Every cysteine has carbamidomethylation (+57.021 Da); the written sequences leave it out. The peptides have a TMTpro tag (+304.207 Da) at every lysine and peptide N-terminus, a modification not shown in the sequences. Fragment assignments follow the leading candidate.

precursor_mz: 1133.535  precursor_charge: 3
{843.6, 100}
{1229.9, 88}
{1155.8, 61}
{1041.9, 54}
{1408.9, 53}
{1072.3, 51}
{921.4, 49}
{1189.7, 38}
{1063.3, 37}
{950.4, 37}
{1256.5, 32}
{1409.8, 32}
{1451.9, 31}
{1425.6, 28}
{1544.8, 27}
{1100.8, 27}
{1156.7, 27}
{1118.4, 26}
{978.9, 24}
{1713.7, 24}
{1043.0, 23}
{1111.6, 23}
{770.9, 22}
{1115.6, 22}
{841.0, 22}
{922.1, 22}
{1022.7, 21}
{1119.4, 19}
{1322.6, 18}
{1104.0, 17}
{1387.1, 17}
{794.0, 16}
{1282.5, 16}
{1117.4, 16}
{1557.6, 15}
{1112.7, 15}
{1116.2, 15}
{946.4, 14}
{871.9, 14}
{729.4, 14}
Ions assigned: y11 (1256.5), y14 +DSV (1557.6), y16 +GV (1713.7), b7^2+ (729.4), b8^2+ +E (794.0), b9^2+ +V (843.6), b10^2+ +G (871.9), b11^2+ +V (921.4), b12^2+ +D (978.9), b14^2+ +SV (1072.3), b17^2+ +EGE (1229.9), b19^2+ +GE (1322.6), b20^2+ +E (1387.1), b21^2+ +E (1451.9), b23^2+ +GE (1544.8), b14-H2O^2+ (1063.3), b13^2+ or a4 (1022.7)
Peptide matches: {"ALEKDYEEVGVDSVEGEGEEEGEEY": "99%"}
Monoisotopic mass: 3397.5706 Da
Explained intensity: 48%
Bond coverage: 12 of 24
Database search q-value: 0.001
Peptide ends: one end was not made by the enzyme

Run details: Sample source (organism): Homo sapiens. The peptides result from digestion with trypsin. Fragmentation: CID; instrument: Orbitrap Fusion. Fragments were measured at unit resolution, so match them within 0.5 m/z.